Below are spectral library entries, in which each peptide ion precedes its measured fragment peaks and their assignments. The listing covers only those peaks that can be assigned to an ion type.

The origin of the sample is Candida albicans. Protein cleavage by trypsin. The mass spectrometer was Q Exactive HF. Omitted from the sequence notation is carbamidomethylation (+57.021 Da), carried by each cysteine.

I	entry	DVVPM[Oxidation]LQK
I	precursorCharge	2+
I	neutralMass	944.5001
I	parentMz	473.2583
         M/Z          int          Ion
    129.1022        0.225       y1-H2O
    130.0861        0.044       y1-NH3
    147.1125        0.071           y1
    187.1075        1.000           a2
    215.1024        0.756           b2
    245.0951        0.111 internal PM[Oxidation]
    314.1702        0.061           b3
    316.6750        0.225        y5 2+
    358.1793        0.072 internal PM[Oxidation]L
    366.2107        0.104        y6 2+
    388.2548        0.110           y3
    486.2366        0.086 internal PM[Oxidation]LQ
    568.3445        0.463     y5-CH4SO
    632.3425        0.991           y5
    667.4136        0.179     y6-CH4SO
    731.4111        0.315           y6
Conf.: highly likely